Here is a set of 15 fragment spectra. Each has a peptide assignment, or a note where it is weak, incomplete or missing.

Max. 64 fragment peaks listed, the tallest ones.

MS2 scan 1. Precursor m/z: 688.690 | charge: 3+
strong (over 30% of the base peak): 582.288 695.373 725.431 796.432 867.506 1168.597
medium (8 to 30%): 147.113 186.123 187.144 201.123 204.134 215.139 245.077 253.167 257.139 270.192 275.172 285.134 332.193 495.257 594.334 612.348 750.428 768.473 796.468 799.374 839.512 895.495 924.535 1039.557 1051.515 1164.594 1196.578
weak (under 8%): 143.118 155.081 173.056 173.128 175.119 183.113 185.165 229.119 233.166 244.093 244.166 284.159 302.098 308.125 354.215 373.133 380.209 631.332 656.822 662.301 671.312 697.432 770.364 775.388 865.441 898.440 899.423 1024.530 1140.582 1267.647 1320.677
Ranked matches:
- HFIDTGAGVIDADYRGQVK selected as M+2 (confidence 0.90)
Annotation: y1 (147.113) | a2 (257.139) | b2 (285.134) | b3-H2O (380.209) | b13(2+) (656.822) | b6 (671.312) | y6 (750.428) | y15(2+) (775.388) | b8 (799.374) | y7 (865.441) | b9 (898.440) | y9 (1051.515) | y10 (1164.594) | y12 (1320.677)

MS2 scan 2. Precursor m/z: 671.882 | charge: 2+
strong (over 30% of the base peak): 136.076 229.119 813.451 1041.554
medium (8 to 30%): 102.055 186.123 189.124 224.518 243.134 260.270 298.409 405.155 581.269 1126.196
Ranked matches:
- (+57.02)-KITEAGGVVELVA (confidence 0.35)
Annotation: Imm-E (102.055) | b1 (186.123) | y2 (189.124) | internal-VE (229.119) | internal-EL (243.134) | b8 (813.451) | b10 (1041.554)

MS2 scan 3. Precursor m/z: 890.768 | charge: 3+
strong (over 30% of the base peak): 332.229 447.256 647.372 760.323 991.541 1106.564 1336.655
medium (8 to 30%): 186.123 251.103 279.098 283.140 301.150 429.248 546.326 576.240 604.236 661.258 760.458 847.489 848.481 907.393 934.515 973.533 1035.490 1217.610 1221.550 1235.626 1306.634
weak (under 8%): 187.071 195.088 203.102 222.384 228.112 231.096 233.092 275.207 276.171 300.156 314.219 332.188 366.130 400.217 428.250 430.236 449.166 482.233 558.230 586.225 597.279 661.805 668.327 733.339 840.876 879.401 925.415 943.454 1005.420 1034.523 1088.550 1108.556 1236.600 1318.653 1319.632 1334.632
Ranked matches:
- YDSTHGVFKGEITEDGSSLTVN(+0.98)GKK (confidence 0.95)
Annotation: internal-KG (186.123) | internal-GE (187.071) | internal-HG (195.088) | internal-TE-CO (203.102) | internal-TE (231.096) | a2 (251.103) | y2 (275.207) | internal-FK (276.171) | b2 (279.098) | internal-GEI (300.156) | internal-N(+0.98)GK (301.150) | y3-H2O (314.219) | y3 (332.229) | b3 (366.130) | internal-VN(+0.98)GK (400.217) | internal-KGEI (428.250) | y4-H2O (429.248) | y4 (447.256) | b4-H2O (449.166) | y5 (546.326) | a5 (576.240) | b5-H2O (586.225) | b5 (604.236) | y6 (647.372) | b6 (661.258) | b7 (760.323) | y7 (760.458) | y8 (847.489) | a8 (879.401) | b8 (907.393) | y9 (934.515) | y10-H2O (973.533) | y10 (991.541) | b9 (1035.490) | y11-H2O (1088.550) | y11 (1106.564) | y12-H2O (1217.610) | b11 (1221.550) | y12 (1235.626) | a12 (1306.634) | y13-H2O (1318.653) | y13-NH3 (1319.632) | b12 (1334.632) | y13 (1336.655)

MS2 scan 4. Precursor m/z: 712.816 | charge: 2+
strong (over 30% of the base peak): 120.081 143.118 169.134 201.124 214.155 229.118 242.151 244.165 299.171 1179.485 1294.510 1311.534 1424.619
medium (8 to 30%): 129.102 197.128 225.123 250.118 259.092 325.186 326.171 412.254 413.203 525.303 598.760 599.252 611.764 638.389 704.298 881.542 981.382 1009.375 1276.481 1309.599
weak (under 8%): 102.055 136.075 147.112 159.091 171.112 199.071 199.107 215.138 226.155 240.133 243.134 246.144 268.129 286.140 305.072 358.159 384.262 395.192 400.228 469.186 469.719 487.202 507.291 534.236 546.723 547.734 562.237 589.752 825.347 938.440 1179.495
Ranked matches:
- DLEELQNEIGNI, carrying a calcium ion in place of two protons (+37.947 Da) at an undetermined site (confidence 0.90)
Annotation: Imm-E (102.055) | a2 (201.124) | b2 (229.118) | y2 (246.144) | y3-NH3 (286.140) | b3 (358.159) | b4-H2O (469.186) | b4 (487.202) | precursor-NH3(2+) (704.298) | y7 (825.347) | y8 (938.440) | a8 (981.382) | b8 (1009.375) | b10 (1179.485) | b11-NH3 (1276.481) | y11 (1309.599) | precursor (1424.619)

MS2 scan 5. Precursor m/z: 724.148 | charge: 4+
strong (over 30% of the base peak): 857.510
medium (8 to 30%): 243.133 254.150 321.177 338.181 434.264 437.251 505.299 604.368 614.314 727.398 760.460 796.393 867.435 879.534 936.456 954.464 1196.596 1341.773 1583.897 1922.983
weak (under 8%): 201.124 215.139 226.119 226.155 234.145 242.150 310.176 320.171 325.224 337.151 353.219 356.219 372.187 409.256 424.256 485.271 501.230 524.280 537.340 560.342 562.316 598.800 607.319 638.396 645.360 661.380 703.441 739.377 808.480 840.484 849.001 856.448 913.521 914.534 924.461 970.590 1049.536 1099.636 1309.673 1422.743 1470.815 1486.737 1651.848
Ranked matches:
- KPELVALGAYAQFETGKTEEAVATIQK selected as M+1 (confidence 0.25)
- AKPSDAAAAATTPRLPHTKQTTLHRPR (confidence 0.05)
Annotation under the best match: b2 (226.155) | y5 (560.342) | b6 (638.396) | b8 (808.480) | b9 (879.534) | b25(2+) (1309.673) | y15 (1651.848)

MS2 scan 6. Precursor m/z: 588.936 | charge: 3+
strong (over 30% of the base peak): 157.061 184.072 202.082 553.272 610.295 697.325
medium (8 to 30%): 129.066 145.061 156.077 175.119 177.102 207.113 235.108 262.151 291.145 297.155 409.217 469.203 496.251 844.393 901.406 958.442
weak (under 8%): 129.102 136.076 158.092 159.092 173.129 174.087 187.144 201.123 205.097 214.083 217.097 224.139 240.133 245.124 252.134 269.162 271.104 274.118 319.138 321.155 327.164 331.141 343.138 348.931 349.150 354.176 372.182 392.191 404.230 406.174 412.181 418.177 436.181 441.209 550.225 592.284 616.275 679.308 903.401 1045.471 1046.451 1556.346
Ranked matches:
- (+57.02)-GSLGGGFSSGGFSGGSFSR (confidence 0.65)
Annotation: internal-SG (145.061) | y1-NH3 (158.092) | internal-SL-CO (173.129) | a2 (174.087) | y1 (175.119) | internal-GF-CO (177.102) | b2-H2O (184.072) | internal-SL (201.123) | b2 (202.082) | internal-GF (205.097) | internal-FS-CO (207.113) | internal-FS-H2O (217.097) | internal-FS (235.108) | y2-NH3 (245.124) | y2 (262.151) | b3-H2O (297.155) | internal-GGGF (319.138) | internal-GGFS (349.150) | b4-H2O (354.176) | y3-NH3 (392.191) | y3 (409.217) | y4 (496.251) | y5 (553.272) | y6-H2O (592.284) | y6 (610.295) | y7-H2O (679.308) | y7 (697.325) | y8 (844.393) | y9 (901.406) | b11-H2O (903.401) | y10 (958.442) | y11 (1045.471)

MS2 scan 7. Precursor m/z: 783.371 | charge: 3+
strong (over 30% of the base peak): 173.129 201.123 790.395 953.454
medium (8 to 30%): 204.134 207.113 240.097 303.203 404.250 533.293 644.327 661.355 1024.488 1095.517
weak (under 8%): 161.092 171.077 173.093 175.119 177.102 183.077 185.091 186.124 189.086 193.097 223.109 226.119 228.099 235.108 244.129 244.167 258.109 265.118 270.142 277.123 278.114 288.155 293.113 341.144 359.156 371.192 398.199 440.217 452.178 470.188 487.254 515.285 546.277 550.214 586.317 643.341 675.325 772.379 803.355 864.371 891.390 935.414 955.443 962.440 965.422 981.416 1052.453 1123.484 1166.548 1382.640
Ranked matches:
- SLSTGFEDKDTAAAYEQETVGK selected as M+1 (confidence 0.99)
Annotation: internal-ST-CO (161.092) | internal-ST-H2O (171.077) | internal-TA (173.093) | a2 (173.129) | y2-H2O (186.124) | internal-ST (189.086) | b2 (201.123) | y2 (204.134) | internal-AY-CO (207.113) | internal-AY (235.108) | internal-EQ-H2O (240.097) | internal-DK (244.129) | internal-EQ (258.109) | internal-YE-CO (265.118) | b3-H2O (270.142) | b3 (288.155) | internal-YE (293.113) | y3 (303.203) | internal-DKD (359.156) | b4-H2O (371.192) | y4 (404.250) | y5-H2O (515.285) | y5 (533.293) | internal-YEQE (550.214) | y6-H2O (643.341) | y6-NH3 (644.327) | y6 (661.355) | y7-H2O (772.379) | y7 (790.395) | y8 (953.454) | y9 (1024.488) | y13 (1382.640)

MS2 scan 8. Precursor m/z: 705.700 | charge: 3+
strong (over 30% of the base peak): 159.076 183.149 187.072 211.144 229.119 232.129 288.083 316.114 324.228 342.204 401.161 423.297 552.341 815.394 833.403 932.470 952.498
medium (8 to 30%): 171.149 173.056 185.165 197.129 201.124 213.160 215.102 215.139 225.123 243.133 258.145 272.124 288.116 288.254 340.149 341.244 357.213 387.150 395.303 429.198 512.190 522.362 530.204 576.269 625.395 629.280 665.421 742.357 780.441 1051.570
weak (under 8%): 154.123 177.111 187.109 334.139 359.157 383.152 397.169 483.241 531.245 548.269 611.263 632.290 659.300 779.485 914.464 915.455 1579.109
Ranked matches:
- GEELFTGVVPILVELDGDVN (confidence 0.90)
Annotation: a2 (159.076) | b2 (187.072) | y2-NH3 (215.102) | y2 (232.129) | internal-TGV (258.145) | internal-GDV (272.124) | internal-DGD (288.083) | a3 (288.116) | b3 (316.114) | internal-PIL (324.228) | internal-LVE (342.204) | internal-TGVV (357.213) | y4-NH3 (387.150) | internal-VPIL (423.297) | b4 (429.198) | a5 (548.269) | internal-PILVE (552.341) | b5 (576.269) | y6 (632.290) | b6-H2O (659.300) | internal-PILVEL (665.421) | b8-H2O (815.394) | b8 (833.403) | b9-H2O (914.464) | b9 (932.470)

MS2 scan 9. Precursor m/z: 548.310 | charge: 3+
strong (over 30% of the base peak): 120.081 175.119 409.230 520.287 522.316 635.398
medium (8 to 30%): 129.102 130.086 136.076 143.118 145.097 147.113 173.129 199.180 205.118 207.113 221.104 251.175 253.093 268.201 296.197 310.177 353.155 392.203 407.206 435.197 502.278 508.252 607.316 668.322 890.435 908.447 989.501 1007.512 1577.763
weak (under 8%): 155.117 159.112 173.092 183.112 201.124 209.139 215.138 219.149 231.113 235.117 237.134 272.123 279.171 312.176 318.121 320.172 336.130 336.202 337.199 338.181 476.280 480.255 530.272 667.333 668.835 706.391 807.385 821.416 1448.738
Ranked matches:
- N(+0.98)GVVHVVDSVLLPHR selected as M+1 (confidence 0.50)
Annotation: y1 (175.119) | y3(2+) (205.118) | internal-VH-CO (209.139) | internal-PH (235.117) | internal-VH (237.134) | b3 (272.123) | y2 (312.176) | internal-VVH (336.202) | y3-NH3 (392.203) | y3 (409.230) | a5 (480.255) | b5 (508.252) | y4 (522.316) | b6 (607.316) | y5 (635.398) | b7 (706.391) | b8 (821.416) | b9-H2O (890.435) | b9 (908.447) | b10-H2O (989.501) | b10 (1007.512)

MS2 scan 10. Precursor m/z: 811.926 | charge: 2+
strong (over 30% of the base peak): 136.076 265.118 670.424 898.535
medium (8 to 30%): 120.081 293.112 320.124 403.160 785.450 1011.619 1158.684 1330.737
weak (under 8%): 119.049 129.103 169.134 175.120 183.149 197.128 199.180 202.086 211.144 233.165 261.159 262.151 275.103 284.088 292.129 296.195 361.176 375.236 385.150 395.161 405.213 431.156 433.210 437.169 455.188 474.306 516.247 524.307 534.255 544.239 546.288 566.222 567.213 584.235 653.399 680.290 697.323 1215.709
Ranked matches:
- YEN(+0.98)GFILDPVVISR (confidence 0.99)
Annotation: Imm-F (120.081) | Imm-Y (136.076) | internal-PV-CO (169.134) | y1 (175.120) | internal-PV (197.128) | internal-FI-CO (233.165) | internal-FI (261.159) | y2 (262.151) | a2 (265.118) | b2-H2O (275.103) | b2 (293.112) | internal-PVV (296.195) | internal-N(+0.98)GF (320.124) | y3 (375.236) | internal-N(+0.98)GFI (433.210) | y4 (474.306) | y6-NH3 (653.399) | y6 (670.424) | y7 (785.450) | y8 (898.535) | y9 (1011.619) | y10 (1158.684) | y11 (1215.709) | y12 (1330.737)

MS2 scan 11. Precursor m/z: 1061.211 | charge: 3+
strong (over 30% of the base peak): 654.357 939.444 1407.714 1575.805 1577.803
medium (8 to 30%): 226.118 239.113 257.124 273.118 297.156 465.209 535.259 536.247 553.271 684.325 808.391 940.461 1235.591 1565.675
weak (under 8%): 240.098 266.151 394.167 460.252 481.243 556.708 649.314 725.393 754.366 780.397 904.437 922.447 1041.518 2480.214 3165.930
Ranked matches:
- QQPGAAPSAPQSVSNAIPAPPATQSTAPPPTSR selected as M+2 (confidence 0.85)
Annotation: internal-QP (226.118) | b2-H2O (239.113) | b2-NH3 (240.098) | b2 (257.124) | internal-PAP (266.151) | internal-SNA (273.118) | internal-APQ (297.156) | b4-NH3 (394.167) | y4 (460.252) | b5-NH3 (465.209) | internal-PSAPQ (481.243) | b6-H2O (535.259) | b6-NH3 (536.247) | b6 (553.271) | y6 (654.357) | y7 (725.393) | a9 (780.397) | b9 (808.391) | y10 (1041.518) | y14 (1407.714) | y16 (1575.805)

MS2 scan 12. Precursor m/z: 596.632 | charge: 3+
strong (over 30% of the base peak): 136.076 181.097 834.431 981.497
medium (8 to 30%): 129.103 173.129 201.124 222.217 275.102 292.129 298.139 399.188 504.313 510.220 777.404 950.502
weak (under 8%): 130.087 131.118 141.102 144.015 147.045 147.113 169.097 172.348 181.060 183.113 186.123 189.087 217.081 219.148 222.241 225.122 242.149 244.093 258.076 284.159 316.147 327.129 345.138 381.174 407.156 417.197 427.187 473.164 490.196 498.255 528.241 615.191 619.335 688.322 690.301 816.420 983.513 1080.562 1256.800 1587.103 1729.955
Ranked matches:
- YQDTVTVFGGTDK(+57.02)TAK (confidence 0.70)
Annotation: y1-H2O (129.103) | y1-NH3 (130.087) | Imm-Y (136.076) | y1 (147.113) | internal-DT-CO (189.087) | y2-NH3 (201.124) | internal-DT (217.081) | internal-QD (244.093) | b2-NH3 (275.102) | b2 (292.129) | internal-DTV-H2O (298.139) | internal-DTV (316.147) | internal-QDT-H2O (327.129) | internal-QDT (345.138) | b3 (407.156) | internal-DTVT (417.197) | b4-H2O (490.196) | y4 (504.313) | y5 (619.335) | y7 (777.404) | y8-H2O (816.420) | y8 (834.431) | y9 (981.497) | y10 (1080.562)

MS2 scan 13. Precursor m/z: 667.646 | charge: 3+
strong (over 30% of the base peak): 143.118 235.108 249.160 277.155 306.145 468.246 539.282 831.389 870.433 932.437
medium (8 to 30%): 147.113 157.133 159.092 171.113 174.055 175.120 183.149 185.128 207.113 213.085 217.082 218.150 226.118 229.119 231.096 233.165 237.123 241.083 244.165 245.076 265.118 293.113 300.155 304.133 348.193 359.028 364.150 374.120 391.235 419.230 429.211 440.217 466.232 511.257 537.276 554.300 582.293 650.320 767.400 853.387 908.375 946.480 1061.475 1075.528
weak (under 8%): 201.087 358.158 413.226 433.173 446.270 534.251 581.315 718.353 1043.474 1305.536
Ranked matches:
- YLYAALDEETYEAYSAK selected as M+1 (confidence 0.99)
Annotation: y1 (147.113) | internal-AL-CO (157.133) | internal-AL (185.128) | internal-EA (201.087) | internal-YA-CO (207.113) | internal-ET-H2O (213.085) | internal-DE-CO (217.082) | y2 (218.150) | internal-LD (229.119) | internal-ET (231.096) | internal-YA (235.108) | internal-TY-CO (237.123) | internal-DE (245.076) | a2 (249.160) | internal-TY (265.118) | b2 (277.155) | internal-YE (293.113) | internal-ALD (300.155) | internal-YAA (306.145) | internal-LYA (348.193) | internal-LDE (358.158) | internal-YEA (364.150) | internal-DEE (374.120) | internal-LYAA (419.230) | b3 (440.217) | y4 (468.246) | b4 (511.257) | y5 (539.282) | a5 (554.300) | b5 (582.293) | y6-H2O (650.320) | y7 (831.389) | y15-H2O(2+) (853.387) | y8 (932.437) | y9-H2O (1043.474) | y9 (1061.475)

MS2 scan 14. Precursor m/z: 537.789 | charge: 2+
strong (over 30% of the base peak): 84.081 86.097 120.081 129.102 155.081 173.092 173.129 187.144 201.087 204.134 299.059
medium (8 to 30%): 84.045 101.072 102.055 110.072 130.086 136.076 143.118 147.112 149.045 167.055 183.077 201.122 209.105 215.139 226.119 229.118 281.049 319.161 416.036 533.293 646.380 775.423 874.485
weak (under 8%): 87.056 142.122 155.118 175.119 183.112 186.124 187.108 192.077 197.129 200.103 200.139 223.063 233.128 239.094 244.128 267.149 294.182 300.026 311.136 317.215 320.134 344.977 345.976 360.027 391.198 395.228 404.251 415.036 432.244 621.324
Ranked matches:
- AEVELTIDGK (confidence 0.99)
Annotation: Imm-E-H2O (84.045) | Imm-K-NH3 (84.081) | Imm-L/I (86.097) | Imm-E (102.055) | y1-H2O (129.102) | y1-NH3 (130.086) | y1 (147.112) | a2 (173.092) | b2-H2O (183.077) | y2-H2O (186.124) | y2-NH3 (187.108) | b2 (201.087) | y2 (204.134) | y5(2+) (267.149) | y3 (319.161) | y4 (432.244) | y5 (533.293) | y6 (646.380) | y7 (775.423) | y8 (874.485)

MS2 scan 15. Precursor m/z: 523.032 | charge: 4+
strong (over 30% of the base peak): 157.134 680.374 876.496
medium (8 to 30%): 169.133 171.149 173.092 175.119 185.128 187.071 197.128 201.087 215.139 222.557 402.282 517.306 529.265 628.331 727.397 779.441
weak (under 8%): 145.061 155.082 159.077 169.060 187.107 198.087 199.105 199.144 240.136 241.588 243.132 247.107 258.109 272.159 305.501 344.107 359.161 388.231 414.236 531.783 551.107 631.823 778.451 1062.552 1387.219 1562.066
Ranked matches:
- VVKEGVDVAEGEPVYDKVR selected as M+1 (confidence 0.98)
Annotation: internal-EG-CO (159.077) | internal-EG-H2O (169.060) | internal-PV-CO (169.133) | a2 (171.149) | internal-AE-CO (173.092) | y1 (175.119) | internal-EG (187.071) | internal-PV (197.128) | b2 (199.144) | internal-AE (201.087) | internal-AEG (258.109) | y3 (402.282) | internal-VKEG (414.236) | y4 (517.306) | y9(2+) (531.783) | y11(2+) (631.823) | y5 (680.374) | b7 (727.397) | y6 (779.441) | y7 (876.496) | y9 (1062.552)

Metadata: The sample was obtained from Verticillium dahliae JR2. Mycelium grown 5 days in potato dextrose medium; protein extraction, GFP-Trap agarose pull-down, chloroform-methanol extraction, trypsin digest with RapiGest, StageTip cleanup; nanoLC-MS/MS on Q Exactive HF (HCD), MaxQuant/Perseus label-free analysis. The digesting enzyme was trypsin. The experiment used Q Exactive HF as its mass spectrometer. Fragments with a clear isotope pattern were recalculated as singly charged ions.